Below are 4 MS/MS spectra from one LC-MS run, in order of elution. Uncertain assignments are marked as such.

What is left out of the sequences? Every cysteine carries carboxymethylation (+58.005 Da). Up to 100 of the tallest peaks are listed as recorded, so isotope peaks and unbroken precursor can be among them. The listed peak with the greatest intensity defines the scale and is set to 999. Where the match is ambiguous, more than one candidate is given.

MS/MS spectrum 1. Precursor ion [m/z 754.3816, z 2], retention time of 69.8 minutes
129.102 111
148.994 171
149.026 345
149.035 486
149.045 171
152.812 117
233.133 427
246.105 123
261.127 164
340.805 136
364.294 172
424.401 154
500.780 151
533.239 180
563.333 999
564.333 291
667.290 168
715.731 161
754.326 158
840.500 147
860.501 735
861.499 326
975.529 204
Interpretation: M[Oxidation]ISNADPSIPPPPR
Confidence: good
Molecular formula: C65H106N18O21S
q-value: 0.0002
Protein's organism: Homo sapiens
Marked peaks: 233.133 -> a2; 261.127 -> b2; 533.239 -> b5; 563.333 -> y5; 564.333 -> y5 isotope; 860.501 -> y8; 861.499 -> y8 isotope; 975.529 -> y9

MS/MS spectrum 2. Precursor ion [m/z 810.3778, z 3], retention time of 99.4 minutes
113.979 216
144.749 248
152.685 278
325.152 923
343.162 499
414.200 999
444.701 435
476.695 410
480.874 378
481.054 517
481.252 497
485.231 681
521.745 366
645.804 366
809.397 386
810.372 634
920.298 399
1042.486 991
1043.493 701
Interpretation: [Acetyl]-AASAAAASAAAASAASGSPGPGEGSAGGEK
Confidence: tentative
Marked peaks: 325.152 -> b4-H2O; 343.162 -> b4; 414.200 -> b5; 444.701 -> y10++; 485.231 -> b6; 521.745 -> y12++; 1042.486 -> y12; 1043.493 -> y12 isotope

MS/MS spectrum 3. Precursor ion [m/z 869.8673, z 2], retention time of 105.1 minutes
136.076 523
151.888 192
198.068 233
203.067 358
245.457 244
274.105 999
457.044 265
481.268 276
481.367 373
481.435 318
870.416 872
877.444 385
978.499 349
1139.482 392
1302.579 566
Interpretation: SDAYYCTGDVTAWTK
Confidence: good
Molecular formula: C76H107N17O28S
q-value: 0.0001
Protein's organism: Homo sapiens
Marked peaks: 136.076 -> Imm-Y; 203.067 -> b2; 274.105 -> b3; 877.444 -> y8; 978.499 -> y9; 1302.579 -> y11

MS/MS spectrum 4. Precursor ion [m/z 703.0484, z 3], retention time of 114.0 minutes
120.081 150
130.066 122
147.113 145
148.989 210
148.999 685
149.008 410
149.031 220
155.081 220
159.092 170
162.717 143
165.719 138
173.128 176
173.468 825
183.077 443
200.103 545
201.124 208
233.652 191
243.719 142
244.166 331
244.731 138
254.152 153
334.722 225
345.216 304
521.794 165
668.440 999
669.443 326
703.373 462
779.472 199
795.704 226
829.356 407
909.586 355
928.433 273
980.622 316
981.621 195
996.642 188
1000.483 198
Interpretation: AQPGVSETEEVALQPLLTPK
Confidence: good
Molecular formula: C93H155N23O32
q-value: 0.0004
Protein's organism: Homo sapiens
Marked peaks: 147.113 -> y1; 155.081 -> PG internal; 183.077 -> b2-NH3; 200.103 -> b2; 244.166 -> y2; 254.152 -> PGV internal; 334.722 -> y6++; 345.216 -> y3; 668.440 -> y6; 669.443 -> y6 isotope; 779.472 -> y7-NH3; 909.586 -> y8; 980.622 -> y9; 981.621 -> y9 isotope

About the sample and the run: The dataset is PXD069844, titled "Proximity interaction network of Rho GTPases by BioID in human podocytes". Source organism: Homo sapiens. BioID proximity labelling in immortalized human podocytes with BirA-tagged RhoA, Rac1 and Cdc42 baits. Baits cover wild-type, nucleotide-free and constitutively active forms to map interactors of each nucleotide state. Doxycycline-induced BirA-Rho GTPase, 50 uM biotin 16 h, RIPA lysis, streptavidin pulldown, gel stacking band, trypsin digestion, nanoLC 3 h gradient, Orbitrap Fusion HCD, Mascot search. Experimental condition: material: immortalized podocytes, streptavidin pulldown; treatment: BioID bait Rac1; genotype: nucleotide-free mutant. Enzyme used for proteolysis: trypsin. Spectra from Orbitrap Fusion.